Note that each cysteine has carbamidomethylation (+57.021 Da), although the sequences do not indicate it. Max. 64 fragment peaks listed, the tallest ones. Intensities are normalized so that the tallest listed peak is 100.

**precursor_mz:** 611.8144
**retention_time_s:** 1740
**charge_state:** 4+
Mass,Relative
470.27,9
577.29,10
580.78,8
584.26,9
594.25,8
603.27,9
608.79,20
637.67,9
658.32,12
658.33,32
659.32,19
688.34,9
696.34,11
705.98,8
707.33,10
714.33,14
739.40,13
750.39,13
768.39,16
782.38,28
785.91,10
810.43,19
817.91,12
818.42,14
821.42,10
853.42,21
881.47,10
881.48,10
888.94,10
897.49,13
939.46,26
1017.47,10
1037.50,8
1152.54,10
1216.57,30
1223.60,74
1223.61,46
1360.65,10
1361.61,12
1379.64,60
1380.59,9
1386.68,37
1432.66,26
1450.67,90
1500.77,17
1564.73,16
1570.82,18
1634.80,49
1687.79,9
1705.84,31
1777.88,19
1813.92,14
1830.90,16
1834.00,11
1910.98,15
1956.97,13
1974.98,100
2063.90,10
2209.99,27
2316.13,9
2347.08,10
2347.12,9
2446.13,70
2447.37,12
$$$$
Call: IINEPTAAALAYGM(ox)DKNHKDQK
Conf.: good
Molecular formula: C105H170N30O35S
Cleavages seen: 10 of 21
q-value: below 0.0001
Protein match: Chaperone protein DnaK (dnaK, A0A3M7LBM4)
Taxon: Chryseobacterium nematophagum
Measured neutral mass: 2443.228 Da
Peaks accounted for: b4 (470.27) | y10^2 (608.79) | b7 (739.40) | y13-CH4SO^2 (750.39) | y13^2 (782.38) | b8 (810.43) | y14^2 (817.91) | y14^2+i (818.42) | y15-CH4SO^2 (821.42) | y15^2 (853.42) | b9 (881.47) | y16^2 (888.94) | y7 (897.49) | y17^2 (939.46) | y10 (1216.57) | y11 (1379.64) | y12-CH4SO (1386.68) | y12-H2O (1432.66) | y12 (1450.67) | y14 (1634.80) | y15 (1705.84) | y17-CH4SO (1813.92) | y18-CH4SO (1910.98) | y18-H2O (1956.97) | y18 (1974.98)

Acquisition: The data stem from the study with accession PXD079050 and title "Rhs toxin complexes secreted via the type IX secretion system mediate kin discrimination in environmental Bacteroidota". Derived from Chryseobacterium nematophagum. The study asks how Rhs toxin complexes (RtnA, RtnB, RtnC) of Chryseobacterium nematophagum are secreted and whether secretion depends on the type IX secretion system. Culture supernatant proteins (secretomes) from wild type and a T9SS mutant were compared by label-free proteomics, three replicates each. Digestion was done with trypsin. Measurements were performed with timsTOF HT as the instrument.